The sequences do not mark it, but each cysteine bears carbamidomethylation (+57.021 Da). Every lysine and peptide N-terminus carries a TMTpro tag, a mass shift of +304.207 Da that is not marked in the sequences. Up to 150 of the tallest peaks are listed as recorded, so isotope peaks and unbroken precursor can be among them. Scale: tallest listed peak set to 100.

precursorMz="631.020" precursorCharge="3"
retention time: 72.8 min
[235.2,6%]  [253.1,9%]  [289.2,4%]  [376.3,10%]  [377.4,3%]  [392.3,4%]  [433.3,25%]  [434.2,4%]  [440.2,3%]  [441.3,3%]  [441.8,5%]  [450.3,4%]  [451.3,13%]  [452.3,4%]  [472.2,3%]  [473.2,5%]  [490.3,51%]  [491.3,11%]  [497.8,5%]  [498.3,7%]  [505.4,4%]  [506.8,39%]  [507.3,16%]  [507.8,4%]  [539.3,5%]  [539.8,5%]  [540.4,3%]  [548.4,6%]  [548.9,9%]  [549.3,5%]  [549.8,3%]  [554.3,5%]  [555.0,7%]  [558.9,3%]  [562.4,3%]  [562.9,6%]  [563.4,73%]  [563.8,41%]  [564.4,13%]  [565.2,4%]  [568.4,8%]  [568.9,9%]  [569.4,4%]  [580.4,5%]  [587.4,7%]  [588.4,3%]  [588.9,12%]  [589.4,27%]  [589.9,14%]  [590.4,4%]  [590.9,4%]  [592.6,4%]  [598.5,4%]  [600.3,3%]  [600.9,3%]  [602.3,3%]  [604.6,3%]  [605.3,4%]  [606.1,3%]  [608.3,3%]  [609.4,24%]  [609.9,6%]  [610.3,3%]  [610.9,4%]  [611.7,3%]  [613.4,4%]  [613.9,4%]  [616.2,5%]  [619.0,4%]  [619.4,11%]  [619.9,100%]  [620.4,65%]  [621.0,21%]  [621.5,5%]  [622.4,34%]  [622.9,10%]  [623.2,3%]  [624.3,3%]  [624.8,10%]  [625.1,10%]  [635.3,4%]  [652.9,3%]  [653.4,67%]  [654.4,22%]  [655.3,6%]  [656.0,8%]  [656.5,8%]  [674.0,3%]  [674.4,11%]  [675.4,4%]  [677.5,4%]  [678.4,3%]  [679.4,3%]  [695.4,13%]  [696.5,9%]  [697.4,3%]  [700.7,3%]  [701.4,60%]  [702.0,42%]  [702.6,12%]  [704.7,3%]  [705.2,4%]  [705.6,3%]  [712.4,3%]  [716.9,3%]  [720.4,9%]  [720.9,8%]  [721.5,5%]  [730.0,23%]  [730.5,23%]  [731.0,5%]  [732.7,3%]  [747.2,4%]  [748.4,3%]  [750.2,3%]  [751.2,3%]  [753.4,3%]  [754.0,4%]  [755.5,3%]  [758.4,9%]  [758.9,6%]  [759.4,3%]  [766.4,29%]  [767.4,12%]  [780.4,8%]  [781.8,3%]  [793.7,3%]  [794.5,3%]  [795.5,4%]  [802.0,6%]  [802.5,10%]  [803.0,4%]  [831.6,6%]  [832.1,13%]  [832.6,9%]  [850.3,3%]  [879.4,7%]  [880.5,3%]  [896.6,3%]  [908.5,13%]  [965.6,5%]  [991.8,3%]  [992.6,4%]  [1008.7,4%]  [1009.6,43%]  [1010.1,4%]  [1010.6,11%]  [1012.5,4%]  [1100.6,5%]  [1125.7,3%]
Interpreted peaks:
mz,ion
289.2,y2
376.3,y3
433.3,y4
490.3,y5
653.4,y6
766.4,y7
879.4,y8
992.6,y9
609.4,y11++
587.4,b3
674.4,b4
1012.5,b7
506.8,b7++
1125.7,b8
563.4,b8++
619.9,b9++
701.4,b10++
730.0,b11++
758.4,b12++
656.5,b4-H2O
625.1,precursor-H2O+++
377.4,y3 13C
434.2,y4 13C
491.3,y5 13C
588.4,b3 13C
654.4,y6 13C
675.4,b4 13C
767.4,y7 13C
880.5,y8 13C
Sequence: PGQSPQLLIYGGSNR
Confidence: confident, 99%
Other contenders: none close
Modified residues: only the fixed ones
Elemental formula: C77[13C]7H136N22[15N]2O25
Calculated mass: 1890.0284 Da
Share of listed intensity explained: 41%
Backbone bonds with an ion: 10 of 14
Observed mass: 1890.038 Da
Stretches of unproven order: P1-Q3, P5-Q6, N14-R15

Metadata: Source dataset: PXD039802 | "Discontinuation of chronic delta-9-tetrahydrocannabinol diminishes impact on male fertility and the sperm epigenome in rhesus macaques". Sample species: Macaca mulatta. Recorded for this sample: run type: fraction series; material: seminal fluid; mixed conditions: pre-THC, moderate THC, heavy THC and post-discontinuation samples plus pooled reference. Proteolysis: trypsin. Acquired on Orbitrap Fusion. Fragments were measured at unit resolution, so match them within 0.5 m/z.